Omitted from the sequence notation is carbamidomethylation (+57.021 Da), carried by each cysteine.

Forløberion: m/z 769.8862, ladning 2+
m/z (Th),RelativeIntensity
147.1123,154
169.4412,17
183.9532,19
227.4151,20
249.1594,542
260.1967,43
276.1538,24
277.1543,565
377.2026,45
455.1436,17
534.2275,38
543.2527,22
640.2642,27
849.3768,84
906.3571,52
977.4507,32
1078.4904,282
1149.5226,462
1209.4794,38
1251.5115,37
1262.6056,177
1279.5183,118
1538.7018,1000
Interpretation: YLIATQDDELTEK
Assignment confidence: confident
Modifications: none
Elemental formula: C67H107N15O26
Protein match: rRNA-processing protein UTP23 homolog (C34E10.10, Q95QS4)
Protein positions: 117-129
Protein's organism: Caenorhabditis elegans
Precursor neutral mass: 1537.758 Da
Order taken from the database: Y1-L2, D7-L10
Fragment assignments: {"y1": 147.1123, "a2": 249.1594, "y2": 276.1538, "b2": 277.1543, "y3": 377.2026, "y7": 849.3768, "y8": 977.4507, "y9": 1078.4904, "y10": 1149.5226, "y11": 1262.6056}

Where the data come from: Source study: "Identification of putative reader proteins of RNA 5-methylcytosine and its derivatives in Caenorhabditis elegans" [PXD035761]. Sampled organism(s): Caenorhabditis elegans. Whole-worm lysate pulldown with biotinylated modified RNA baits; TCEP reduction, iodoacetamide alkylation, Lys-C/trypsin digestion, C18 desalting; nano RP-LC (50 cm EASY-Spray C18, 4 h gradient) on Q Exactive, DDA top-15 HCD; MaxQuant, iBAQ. Sample details: material: whole worm lysate, RNA bait pulldown; time: gravid adult; medium: NGM plates with E. coli HB101. The peptides result from digestion with trypsin. The data come from Q Exactive. These are deconvoluted peaks, so an ion of higher charge, the precursor included, can appear at its 1+ m/z.